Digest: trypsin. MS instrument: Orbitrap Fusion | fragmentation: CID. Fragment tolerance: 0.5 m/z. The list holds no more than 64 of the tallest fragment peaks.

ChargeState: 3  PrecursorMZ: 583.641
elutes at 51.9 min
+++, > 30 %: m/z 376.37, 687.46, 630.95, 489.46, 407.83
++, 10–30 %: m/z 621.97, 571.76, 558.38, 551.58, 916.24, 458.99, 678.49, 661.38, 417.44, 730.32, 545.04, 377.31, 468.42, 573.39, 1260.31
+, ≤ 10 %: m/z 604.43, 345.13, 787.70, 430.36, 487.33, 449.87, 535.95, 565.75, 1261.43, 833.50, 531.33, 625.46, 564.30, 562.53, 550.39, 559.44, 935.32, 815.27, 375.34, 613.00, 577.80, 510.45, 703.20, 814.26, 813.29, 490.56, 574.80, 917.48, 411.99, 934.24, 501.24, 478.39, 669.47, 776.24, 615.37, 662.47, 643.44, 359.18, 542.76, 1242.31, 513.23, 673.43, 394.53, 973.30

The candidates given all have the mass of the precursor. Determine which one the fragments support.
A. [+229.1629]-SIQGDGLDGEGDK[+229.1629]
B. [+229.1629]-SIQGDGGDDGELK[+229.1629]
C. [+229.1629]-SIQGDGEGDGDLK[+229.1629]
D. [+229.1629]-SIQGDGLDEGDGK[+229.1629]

[+229.1629]-SIQGDGEGDGDLK[+229.1629] (C).

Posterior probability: 99%
Peak assignments: y1 (376.37), y2 (489.46), y3 (604.43), y4 (661.38), y6 (833.50), y6++ (417.44), y8++ (510.45), b2 (430.36), b3 (558.38), b4 (615.37), b5 (730.32), b7++ (458.99), b8++ (487.33), b9++ (545.04), b10++ (573.39), b11++ (630.95), b12++ (687.46), y4-H2O (643.44), b11-H2O++ (621.97), b12-H2O++ (678.49), y1 M+1 (377.31), y2 M+1 (490.56), b3 M+1 (559.44), y4 M+1 (662.47)